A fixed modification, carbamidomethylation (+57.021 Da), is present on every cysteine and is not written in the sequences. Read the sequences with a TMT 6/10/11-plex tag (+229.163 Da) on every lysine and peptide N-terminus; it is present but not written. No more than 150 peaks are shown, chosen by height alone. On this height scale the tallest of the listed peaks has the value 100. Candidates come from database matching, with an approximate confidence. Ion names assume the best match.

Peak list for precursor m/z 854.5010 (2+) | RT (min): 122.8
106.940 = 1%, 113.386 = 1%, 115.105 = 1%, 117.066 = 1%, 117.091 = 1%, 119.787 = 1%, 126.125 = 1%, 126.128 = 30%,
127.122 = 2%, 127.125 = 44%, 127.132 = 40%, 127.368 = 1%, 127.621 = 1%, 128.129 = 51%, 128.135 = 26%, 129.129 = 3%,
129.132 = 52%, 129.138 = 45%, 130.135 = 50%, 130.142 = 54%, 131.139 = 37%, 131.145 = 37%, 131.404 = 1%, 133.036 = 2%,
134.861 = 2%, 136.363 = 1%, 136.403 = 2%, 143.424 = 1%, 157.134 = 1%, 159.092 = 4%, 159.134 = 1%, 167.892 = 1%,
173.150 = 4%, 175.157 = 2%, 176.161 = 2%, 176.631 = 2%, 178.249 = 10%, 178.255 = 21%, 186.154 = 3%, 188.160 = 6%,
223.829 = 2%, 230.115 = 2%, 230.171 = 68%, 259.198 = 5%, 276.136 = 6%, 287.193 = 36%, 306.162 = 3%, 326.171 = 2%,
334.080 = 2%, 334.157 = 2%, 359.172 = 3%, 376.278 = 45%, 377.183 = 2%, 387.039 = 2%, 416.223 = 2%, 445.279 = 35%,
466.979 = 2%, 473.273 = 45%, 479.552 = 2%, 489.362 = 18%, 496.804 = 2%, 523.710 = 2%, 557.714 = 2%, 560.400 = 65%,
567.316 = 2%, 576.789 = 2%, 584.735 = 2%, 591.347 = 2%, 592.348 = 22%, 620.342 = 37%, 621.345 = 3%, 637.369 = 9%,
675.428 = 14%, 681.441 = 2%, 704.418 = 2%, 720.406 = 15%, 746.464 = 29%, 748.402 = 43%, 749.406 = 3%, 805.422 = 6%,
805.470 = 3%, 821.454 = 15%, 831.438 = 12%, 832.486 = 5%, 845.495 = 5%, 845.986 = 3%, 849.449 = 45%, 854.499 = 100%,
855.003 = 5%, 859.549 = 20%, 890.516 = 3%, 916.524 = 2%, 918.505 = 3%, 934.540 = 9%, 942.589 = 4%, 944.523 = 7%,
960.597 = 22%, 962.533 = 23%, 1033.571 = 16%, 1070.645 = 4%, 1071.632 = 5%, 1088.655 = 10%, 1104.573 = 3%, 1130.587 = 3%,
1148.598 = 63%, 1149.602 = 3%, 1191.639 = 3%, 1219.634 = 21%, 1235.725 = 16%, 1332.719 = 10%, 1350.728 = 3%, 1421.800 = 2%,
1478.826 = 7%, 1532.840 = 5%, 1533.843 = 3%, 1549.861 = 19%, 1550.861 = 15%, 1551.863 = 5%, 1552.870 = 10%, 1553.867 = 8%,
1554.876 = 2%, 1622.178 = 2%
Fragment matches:
- y1, 376.28
- y2, 489.36
- y3, 560.40
- y4, 675.43
- y5, 746.46
- y6, 859.55
- y7, 960.60
- y8, 1088.66
- y9, 1235.73
- y10, 1421.80
- b1, 287.19
- b2, 473.27
- b3, 620.34
- b4, 748.40
- b5, 849.45
- b6, 962.53
- b7, 1033.57
- b8, 1148.60
- b9, 1219.63
- b10, 1332.72
- y7-H2O, 942.59
- y8-H2O, 1070.65
- y8-NH3, 1071.63
- b5-H2O, 831.44
- b6-H2O, 944.52
- b8-H2O, 1130.59
- a1, 259.20
- a2, 445.28
- a3, 592.35
- a4, 720.41
- a5, 821.45
- a6, 934.54
- a9, 1191.64
- parent-H2O(2+), 845.50
- parent-NH3(2+), 845.99
- parent(2+), 854.50
- int QT, 230.12
- int FQ, 276.14
- int WF-CO, 306.16
- int WF, 334.16
- int FQT-H2O, 359.17
- int FQT, 377.18
- immonium W, 159.09
- tag ion, 230.17
- reporter, 126.13
- reporter, 126.13
- reporter, 127.12
- reporter, 127.13
- reporter, 127.13
- reporter, 128.13
- reporter, 128.14
- reporter, 129.13
- reporter, 129.13
- reporter, 129.14
- reporter, 130.14
- reporter, 130.14
- reporter, 131.14
- reporter, 131.15
- b3 isotope, 621.35
- b4 isotope, 749.41
- parent(2+) isotope, 855.00
- b8 isotope, 1149.60
Proposed peptide: GWFQTIADALK (99%)
Elemental formula: C75[13C]8H128N16[15N]2O20
Calculated monoisotopic mass: 1706.9761 Da
Precursor error: +6.6 ppm
Matched intensity: 87%
Bond coverage: 10 of 10
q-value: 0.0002
Organism: Desulfitobacterium hafniense
Neutral mass: 1706.987 Da
Order taken from the database: none

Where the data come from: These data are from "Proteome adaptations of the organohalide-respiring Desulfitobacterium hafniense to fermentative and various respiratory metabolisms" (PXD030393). The origin of the sample is Desulfitobacterium hafniense DCB-2. Experimental condition: strain: DCB-2; material: cells; extract: OFF-Gel peptide fraction; fraction: 07. The peptides come from proteins digested with trypsin. Fragmentation by HCD; spectra measured on Orbitrap Fusion Lumos.